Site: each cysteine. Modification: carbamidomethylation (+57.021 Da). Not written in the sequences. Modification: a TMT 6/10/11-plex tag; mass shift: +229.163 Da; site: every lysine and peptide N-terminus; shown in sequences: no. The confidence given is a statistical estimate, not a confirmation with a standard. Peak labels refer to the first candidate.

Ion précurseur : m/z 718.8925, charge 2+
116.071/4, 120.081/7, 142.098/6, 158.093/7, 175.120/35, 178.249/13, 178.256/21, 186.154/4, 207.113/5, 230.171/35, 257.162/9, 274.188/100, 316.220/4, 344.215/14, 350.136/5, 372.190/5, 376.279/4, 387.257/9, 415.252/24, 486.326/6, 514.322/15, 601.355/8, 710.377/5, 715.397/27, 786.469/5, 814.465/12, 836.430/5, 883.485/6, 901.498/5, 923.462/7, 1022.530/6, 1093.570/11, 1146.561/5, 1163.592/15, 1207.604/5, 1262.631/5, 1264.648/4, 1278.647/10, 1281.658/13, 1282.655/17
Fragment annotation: 175.12 (y1), 274.19 (y2), 836.43 (y7), 923.46 (y8), 1022.53 (y9), 1093.57 (y10), 344.22 (b1), 415.25 (b2), 514.32 (b3), 601.36 (b4), 715.40 (b5), 814.47 (b6), 901.50 (b7), 1163.59 (b9), 158.09 (y1-NH3), 257.16 (y2-NH3), 372.19 (y3-NH3), 883.49 (b7-H2O), 1146.56 (b9-NH3), 316.22 (a1), 387.26 (a2), 486.33 (a3), 786.47 (a6), 710.38 (precursor-NH3^2), 350.14 (internal-SFD), 120.08 (imm F), 230.17 (whole tag)
Rank 1: NAVSNVSFDVR
Match confidence: 99%
Alternatives: n/a
Modifications: only the fixed ones | Monoisotopic mass: 1435.7622 Da | Precursor error: +5.7 ppm | Protein: ABC transporter related (Dhaf_2258, B8FSS8) | Position in protein: 273-283 | Organism: Desulfitobacterium hafniense | Observed mass: 1435.770 Da | Stretches of unproven order: F8-D9

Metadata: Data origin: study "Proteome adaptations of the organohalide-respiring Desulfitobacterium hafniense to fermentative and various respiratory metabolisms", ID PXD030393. Species: Desulfitobacterium hafniense DCB-2. Sample details: strain: DCB-2; material: cells; extract: OFF-Gel peptide fraction; fraction: 04. Peptides were generated by digestion with trypsin. MS/MS on Orbitrap Fusion Lumos, fragmentation by HCD.